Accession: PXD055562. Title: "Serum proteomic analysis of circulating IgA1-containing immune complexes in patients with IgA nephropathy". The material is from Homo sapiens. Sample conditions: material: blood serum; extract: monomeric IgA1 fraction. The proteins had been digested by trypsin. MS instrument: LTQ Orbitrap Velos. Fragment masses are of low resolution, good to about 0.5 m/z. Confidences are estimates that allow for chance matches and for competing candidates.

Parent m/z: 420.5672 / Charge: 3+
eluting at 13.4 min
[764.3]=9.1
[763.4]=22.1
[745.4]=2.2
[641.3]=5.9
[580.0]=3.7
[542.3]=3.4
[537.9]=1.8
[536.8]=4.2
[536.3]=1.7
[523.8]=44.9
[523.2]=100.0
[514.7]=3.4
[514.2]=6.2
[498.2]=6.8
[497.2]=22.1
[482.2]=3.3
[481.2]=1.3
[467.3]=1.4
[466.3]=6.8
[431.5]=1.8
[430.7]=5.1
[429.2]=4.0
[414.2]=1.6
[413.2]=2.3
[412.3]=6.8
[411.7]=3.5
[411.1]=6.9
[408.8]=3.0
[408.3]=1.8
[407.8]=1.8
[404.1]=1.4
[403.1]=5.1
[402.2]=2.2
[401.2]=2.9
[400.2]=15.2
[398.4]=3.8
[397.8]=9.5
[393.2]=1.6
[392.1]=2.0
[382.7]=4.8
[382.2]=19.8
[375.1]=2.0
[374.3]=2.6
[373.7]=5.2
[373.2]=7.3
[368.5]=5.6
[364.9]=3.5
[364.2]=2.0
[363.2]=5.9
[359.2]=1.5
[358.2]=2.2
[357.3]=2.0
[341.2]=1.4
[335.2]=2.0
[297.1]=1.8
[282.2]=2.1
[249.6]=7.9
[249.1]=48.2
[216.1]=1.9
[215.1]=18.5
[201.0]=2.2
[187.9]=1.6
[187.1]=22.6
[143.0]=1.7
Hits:
* TLNHPSLPPQR, 99%
Modifications: none; Formula: C55H90N18O16; Monoisotopic mass: 1258.6782 Da; Error: +1.2 ppm; Intensity explained: 60%; Specificity: one end was not made by the enzyme; Residues whose order the peaks leave open: T1-L2, N3-H4, S6-L7, P9-R11
Assignments:
m/z 523.2: y9++
m/z 249.1: y4++
m/z 187.1: a2
m/z 497.2: y4
m/z 763.4: b7
m/z 382.2: b7++ or y3-H2O
m/z 215.1: b2
m/z 400.2: y3
m/z 397.8: y7++
m/z 764.3: b7 13C
m/z 498.2: y4 13C
m/z 430.7: b8++
m/z 401.2: y3 13C
m/z 745.4: b7-H2O
m/z 282.2: b5++